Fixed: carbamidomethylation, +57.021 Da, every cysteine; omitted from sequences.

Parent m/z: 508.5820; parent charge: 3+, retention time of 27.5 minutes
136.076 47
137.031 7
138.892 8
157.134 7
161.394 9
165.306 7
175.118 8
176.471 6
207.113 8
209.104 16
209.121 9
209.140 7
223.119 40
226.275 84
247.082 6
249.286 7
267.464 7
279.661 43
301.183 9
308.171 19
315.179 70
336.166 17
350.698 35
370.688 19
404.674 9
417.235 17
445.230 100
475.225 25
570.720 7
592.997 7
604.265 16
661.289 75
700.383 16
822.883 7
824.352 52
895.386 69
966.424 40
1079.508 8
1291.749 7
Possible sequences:
* HAVHIAAYGEGNER: high
Modifications: none
Theoretical neutral mass: 1522.7277 Da
Precursor error: -2.3 ppm
Backbone bonds with an ion: 10 of 13
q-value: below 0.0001
Order not fixed by the main ion series: H1-A2, G11-E13
Fragment ions: 445.230 is b4 | 661.289 is y6 | 315.179 is b6²⁺ | 895.386 is y8 | 824.352 is y7 | 136.076 is imm. Y | 279.661 is b5²⁺ | 966.424 is y9 | 223.119 is b4²⁺ | 350.698 is b7²⁺ | 475.225 is y4 | 308.171 is b3 | 417.235 is a4 | 700.383 is b7 | 604.265 is y5 | 209.104 is b2 | 1079.508 is y10 | 175.118 is y1

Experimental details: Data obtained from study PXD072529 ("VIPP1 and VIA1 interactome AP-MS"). Species in the dataset: Synechocystis sp. PCC 6803 and Chlamydomonas reinhardtii. Sample conditions: extract: co-immunoprecipitation eluate, in-gel trypsin digest. The proteins underwent trypsin digestion. Fragmented by HCD.